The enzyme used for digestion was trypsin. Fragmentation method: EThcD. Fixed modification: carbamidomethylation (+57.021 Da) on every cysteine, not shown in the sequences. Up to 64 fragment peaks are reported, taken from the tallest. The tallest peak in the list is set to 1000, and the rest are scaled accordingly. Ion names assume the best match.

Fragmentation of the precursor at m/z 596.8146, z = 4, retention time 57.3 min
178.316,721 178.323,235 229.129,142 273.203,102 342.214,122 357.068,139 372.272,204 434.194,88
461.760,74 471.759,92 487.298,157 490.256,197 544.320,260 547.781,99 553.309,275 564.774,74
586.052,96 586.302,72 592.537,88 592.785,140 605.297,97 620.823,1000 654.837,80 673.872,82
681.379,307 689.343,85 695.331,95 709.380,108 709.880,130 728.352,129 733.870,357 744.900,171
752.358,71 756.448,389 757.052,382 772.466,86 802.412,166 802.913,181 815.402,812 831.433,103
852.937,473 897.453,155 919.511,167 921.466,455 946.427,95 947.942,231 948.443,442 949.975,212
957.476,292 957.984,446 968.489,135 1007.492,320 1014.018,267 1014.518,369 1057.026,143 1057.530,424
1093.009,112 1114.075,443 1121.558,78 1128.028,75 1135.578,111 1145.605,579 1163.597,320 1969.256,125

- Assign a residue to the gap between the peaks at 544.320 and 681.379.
  Here the gap is 137.059, a match for histidine (H) with its residue mass of 137.059.

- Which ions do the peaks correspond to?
  y7+ = 772.47, y12++ = 673.87, y18++ = 957.98, z7+ = 756.45, z8+ = 919.51, z10+ = 1145.61, z13++ = 709.38, z14++ = 744.90, z15++ = 802.41, z16++ = 852.94, z17++ = 921.47, z18++ = 949.98, z19++ = 1007.49, z20++ = 1057.03, z21+++ = 757.05, c2+ = 273.20, c3+ = 372.27, c4+ = 487.30, c5+ = 544.32, c6+ = 681.38, c8+ = 897.45, c9+ = 968.49, c12++ = 620.82, c14++ = 733.87, c15++ = 815.40, c18++ = 957.48, c19++ = 1014.02, c20++ = 1057.53, c21++ = 1114.08, z13++ isotope = 709.88, z15++ isotope = 802.91, c19++ isotope = 1014.52

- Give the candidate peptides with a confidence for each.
  VRVDGHTDASGKEPYNVALSLR [99%]

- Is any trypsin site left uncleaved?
  The missed-cleavage count is 2, with no cut after R2 and K12.